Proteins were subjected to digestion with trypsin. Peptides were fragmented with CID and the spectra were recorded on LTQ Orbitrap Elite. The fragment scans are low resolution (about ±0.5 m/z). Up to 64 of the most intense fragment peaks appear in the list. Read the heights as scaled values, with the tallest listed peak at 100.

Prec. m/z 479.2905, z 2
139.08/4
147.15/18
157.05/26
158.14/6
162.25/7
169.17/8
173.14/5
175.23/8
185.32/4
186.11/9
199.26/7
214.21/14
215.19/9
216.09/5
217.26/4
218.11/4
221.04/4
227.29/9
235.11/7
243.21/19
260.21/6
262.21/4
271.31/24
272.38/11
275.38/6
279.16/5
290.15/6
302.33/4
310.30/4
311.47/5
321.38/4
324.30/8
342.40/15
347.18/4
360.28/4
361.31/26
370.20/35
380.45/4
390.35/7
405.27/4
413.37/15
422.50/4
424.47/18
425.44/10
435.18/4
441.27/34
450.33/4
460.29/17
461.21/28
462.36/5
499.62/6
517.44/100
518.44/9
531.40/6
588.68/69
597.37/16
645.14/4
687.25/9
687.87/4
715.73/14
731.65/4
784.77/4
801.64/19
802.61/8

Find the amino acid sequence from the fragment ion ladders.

At charge 2+, a precursor m/z of 479.2905 gives a neutral mass of 956.566 Da.

Beginning at water plus a proton (19.018), read the y ions from the C-terminus:
y1 147.15: +128.13 = K/Q
y2 260.21: +113.06 = L/I
y3 361.31: +101.10 = T
y4 460.29: +98.98 = V
y5 517.44: +57.15 = G
y6 588.68: +71.24 = A
y7 687.25: +98.57 = V
y8 801.64: +114.39 = N
How far from the last y ion to MH+? 155.93 = perhaps R, or G + V (order unknown)

b ladder (N-terminus first), start = proton (1.007):
b(n) 157.05: +156.04 = perhaps R, or G + V (order unknown)
b(n) 271.31: +114.26 = N
b(n) 370.20: +98.89 = V
b(n) 441.27: +71.07 = A
b(n) 597.37: +156.10 = perhaps R, or G + V (order unknown)
Last b ion to whole peptide (MH+, less water): 342.19 = perhaps R + W (order unknown)

Result: (156.04 Da)NVAGVTL(K/Q), incomplete where a mass is shown. Any L could be I.

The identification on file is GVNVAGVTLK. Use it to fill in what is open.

156.04: GV, 156.090 by calculation
Calculated mass 956.565 Da; observed 956.566 Da.

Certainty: very strong, 99%
Labelled peaks: b2-H2O (139.08), y1 (147.15), b2 (157.05), a3 or y2-NH3 (243.21), y2 (260.21), b3 (271.31), y3 (361.31), b4 (370.20), b5 (441.27), y4 (460.29), y5 (517.44), y5+i (518.44), y6 (588.68), b7 (597.37), y7 (687.25), y8 (801.64), y8+i (802.61)